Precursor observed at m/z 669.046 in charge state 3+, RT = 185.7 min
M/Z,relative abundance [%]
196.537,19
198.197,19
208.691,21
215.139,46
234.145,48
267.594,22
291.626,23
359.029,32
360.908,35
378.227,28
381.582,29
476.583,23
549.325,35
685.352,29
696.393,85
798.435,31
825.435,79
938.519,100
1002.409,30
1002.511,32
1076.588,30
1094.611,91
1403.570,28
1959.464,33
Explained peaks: 215.139 b2; 234.145 y2; 549.325 y5; 685.352 b6; 696.393 y6; 798.435 b7; 825.435 y7; 938.519 y8; 1094.611 y10
Best match: LTVEQNILGVLEFTTLSK
Posterior probability: 99%
Other contenders: nothing close
Mods: none; Theoretical neutral mass: 2004.1143 Da; Intensity explained: 57%; Backbone bonds with an ion: 9 of 17; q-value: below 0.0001; Protein match: ABC transporter, ATP-binding protein (CT1901, Q8KB88); Location: 97-114; Neutral mass: 2004.116 Da; Stretches of unproven order: L1-T2, V3-N6, G9-V10, T14-L16, S17-K18

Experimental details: Sampled organism(s): Chlorobaculum tepidum TLS. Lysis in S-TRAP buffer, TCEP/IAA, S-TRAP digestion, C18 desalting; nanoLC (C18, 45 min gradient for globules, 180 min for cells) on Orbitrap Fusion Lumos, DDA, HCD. The sample: material: whole cell lysate; time: 40 hours post incubation. The peptides result from digestion with trypsin. Fragmented by HCD.